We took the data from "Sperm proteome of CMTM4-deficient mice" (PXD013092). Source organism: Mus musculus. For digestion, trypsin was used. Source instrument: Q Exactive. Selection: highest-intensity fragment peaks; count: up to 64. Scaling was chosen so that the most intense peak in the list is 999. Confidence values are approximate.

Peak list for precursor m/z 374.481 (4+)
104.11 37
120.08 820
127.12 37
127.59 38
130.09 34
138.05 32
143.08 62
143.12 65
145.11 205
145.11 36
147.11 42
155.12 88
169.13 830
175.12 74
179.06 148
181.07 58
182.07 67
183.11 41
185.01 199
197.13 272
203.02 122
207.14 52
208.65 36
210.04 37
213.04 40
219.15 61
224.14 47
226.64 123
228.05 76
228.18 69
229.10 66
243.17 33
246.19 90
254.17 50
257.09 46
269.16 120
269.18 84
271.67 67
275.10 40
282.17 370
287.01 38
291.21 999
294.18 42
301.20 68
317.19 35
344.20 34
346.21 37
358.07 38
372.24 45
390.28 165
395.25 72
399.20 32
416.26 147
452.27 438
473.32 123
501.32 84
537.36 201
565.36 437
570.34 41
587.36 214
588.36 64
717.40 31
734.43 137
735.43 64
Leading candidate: (itraq4)-HLGLPVFNT(-h2o)VK(itraq4), 90%
Modified residues: an iTRAQ 4-plex tag on the N-terminus, dehydration on T9 and an iTRAQ 4-plex tag on K11
Elemental formula: C66[13C]6H115N17[15N]2O15
Monoisotopic mass: 1493.8962 Da
Intensity explained: 69%
Backbone bonds with an ion: 9 of 10
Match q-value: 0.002
Protein match: Succinate--CoA ligase [ADP/GDP-forming] subunit alpha, mitochondrial (Suclg1, Q9WUM5)
Position in protein: 95-105
Neutral mass: 1493.895 Da
Matched peaks: y1+ at 291.21 | internal PV-CO at 169.13 | imm. F at 120.08 | b3+ at 452.27 | b4+ at 565.36 | b1+ at 282.17 | internal PV at 197.13 | y4+ at 587.36 | intact tag at 145.11 | a4+ at 537.36 | y2+ at 390.28 | y5+ at 734.43 | b3++ at 226.64 | y3+ at 473.32 | internal T(-h2o)V-CO at 155.12 | b2+ at 395.25 | a1+ at 254.17 | b6-H2O++ at 372.24 | y4++ at 294.18 | y4-NH3+ at 570.34 | internal T(-h2o)V at 183.11 | internal PVF at 344.20 | y5-NH3+ at 717.40